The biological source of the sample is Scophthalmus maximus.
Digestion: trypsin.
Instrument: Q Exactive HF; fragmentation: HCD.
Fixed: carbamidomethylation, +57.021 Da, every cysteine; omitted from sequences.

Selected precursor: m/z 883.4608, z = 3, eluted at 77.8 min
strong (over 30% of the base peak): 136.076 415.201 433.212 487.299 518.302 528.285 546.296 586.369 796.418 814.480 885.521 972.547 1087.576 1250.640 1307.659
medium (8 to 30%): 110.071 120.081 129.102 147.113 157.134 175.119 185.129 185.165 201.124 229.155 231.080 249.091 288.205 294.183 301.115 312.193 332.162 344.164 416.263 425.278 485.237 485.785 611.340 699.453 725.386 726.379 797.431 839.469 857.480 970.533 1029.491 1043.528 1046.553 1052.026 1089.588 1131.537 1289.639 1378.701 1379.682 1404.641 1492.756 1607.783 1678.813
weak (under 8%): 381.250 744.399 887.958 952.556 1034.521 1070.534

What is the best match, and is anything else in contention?
ALM(+15.99)TLPTIIADNAGYDSADLVAQLR, probability 0.99

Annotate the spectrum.
136.076: Imm-Y | 157.134: a2 | 175.119: y1 | 185.129: b2 | 231.080: internal M(+15.99)T-H2O | 249.091: internal M(+15.99)T | 288.205: y2 | 294.183: internal TLP-H2O | 301.115: internal ADN | 312.193: internal TLP | 332.162: b3 | 415.201: b4-H2O | 416.263: y3 | 425.278: internal LPTI | 433.212: b4 | 487.299: y4 | 518.302: a5 | 528.285: b5-H2O | 546.296: b5 | 586.369: y5 | 611.340: internal PTIIAD | 699.453: y6 | 726.379: b7-H2O | 744.399: b7 | 814.480: y7 | 839.469: b8-H2O | 857.480: b8 | 885.521: y8 | 952.556: b9-H2O | 972.547: y9 | 1043.528: y20-NH3^2 | 1087.576: y10 | 1250.640: y11 | 1289.639: y12-H2O | 1307.659: y12 | 1378.701: y13 | 1492.756: y14 | 1607.783: y15 | 1678.813: y16

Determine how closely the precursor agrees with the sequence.
theoretical_mz=883.4582; error=+3.0 ppm.

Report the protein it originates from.
T-complex protein 1 subunit beta (F2P81_017861, A0A6A4S0M0), residues 831 to 855 (not unique: other genes encoding it, 2).